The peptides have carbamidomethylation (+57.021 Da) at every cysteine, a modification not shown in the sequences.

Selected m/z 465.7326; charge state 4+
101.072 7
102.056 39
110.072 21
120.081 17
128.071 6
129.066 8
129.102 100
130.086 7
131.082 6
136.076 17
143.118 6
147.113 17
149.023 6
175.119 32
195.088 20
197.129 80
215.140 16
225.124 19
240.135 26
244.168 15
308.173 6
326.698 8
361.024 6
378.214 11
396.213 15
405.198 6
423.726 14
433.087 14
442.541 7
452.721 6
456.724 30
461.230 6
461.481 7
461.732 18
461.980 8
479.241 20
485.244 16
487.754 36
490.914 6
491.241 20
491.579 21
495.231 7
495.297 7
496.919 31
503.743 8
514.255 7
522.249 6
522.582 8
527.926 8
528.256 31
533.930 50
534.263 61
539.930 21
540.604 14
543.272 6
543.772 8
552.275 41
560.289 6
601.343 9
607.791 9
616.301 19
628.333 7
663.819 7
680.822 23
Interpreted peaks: 101.072 -> imm Q | 102.056 -> a(1) | 175.119 -> y(1) | 215.140 -> a(2) | 225.124 -> b(2)-H2O | 405.198 -> y(12) 4+ | 423.726 -> y(6) 2+ | 461.230 -> p-H2O 4+ | 461.481 -> p-NH3 4+ | 479.241 -> y(7)-NH3 2+ | 487.754 -> y(7) 2+ | 496.919 -> y(11) 3+ | 539.930 -> y(12) 3+ | 543.272 -> y(8)-H2O 2+ | 543.772 -> y(8)-NH3 2+ | 552.275 -> y(8) 2+ | 607.791 -> y(9)-NH3 2+ | 616.301 -> y(9) 2+ | 680.822 -> y(10) 2+
Best match: ELEKEQEQEREKER
How sure: 99%
Modified residues: none
Formula: C75H126N24O31
Calculated mass: 1858.9021 Da
Error: -0.4 ppm
From protein: Protein PRRC2C (PRRC2C, Q9Y520)
Residues: 518-531
Organism: Homo sapiens

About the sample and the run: The biological source of the sample is Homo sapiens. Sample conditions: strain: HEK293T; medium: DMEM with 10% fetal calf serum and 2 mM glutamine; method: Q Exactive, HCD, label-free. Cleaved with trypsin. Peptide fragmentation: HCD.